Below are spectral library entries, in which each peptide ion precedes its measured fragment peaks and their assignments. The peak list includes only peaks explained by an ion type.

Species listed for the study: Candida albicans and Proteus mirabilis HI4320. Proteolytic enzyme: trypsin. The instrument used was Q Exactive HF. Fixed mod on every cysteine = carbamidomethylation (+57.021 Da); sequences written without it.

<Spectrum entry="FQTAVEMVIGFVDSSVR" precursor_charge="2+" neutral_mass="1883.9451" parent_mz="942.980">
<x>120.08 173.09 175.12 212.10 229.12 230.11 259.11 261.09 272.16 276.13 283.14 301.15 359.17 360.16 361.22 377.18 400.22 401.21 430.21 448.25 530.27 563.28 662.34 809.41 866.43 979.52 1078.60 1209.64 1338.68 1437.74 1508.77 1609.81</x>
<h>100 12 26 9 8 7 16 6 13 52 6 6 31 13 6 14 6 8 16 78 6 10 10 11 58 59 23 25 32 17 9 16</h>
<annotation>"Imm-F" "internal-TA" "y_1" "internal-QT-H2O" "internal-VE" "internal-QT" "b_2-NH3" "internal-EM" "internal-TAV" "b_2" "internal-QTA-H2O" "internal-QTA" "b_3-H2O" "b_3-NH3" "y_3" "b_3" "internal-QTAV" "internal-TAVE" "b_4-H2O" "y_4" "b_5-NH3" "y_5" "y_6" "y_7" "y_8" "y_9" "y_10" "y_11" "y_12" "b_13" "y_14" "y_15"</annotation>
</Spectrum>
Match confidence: confident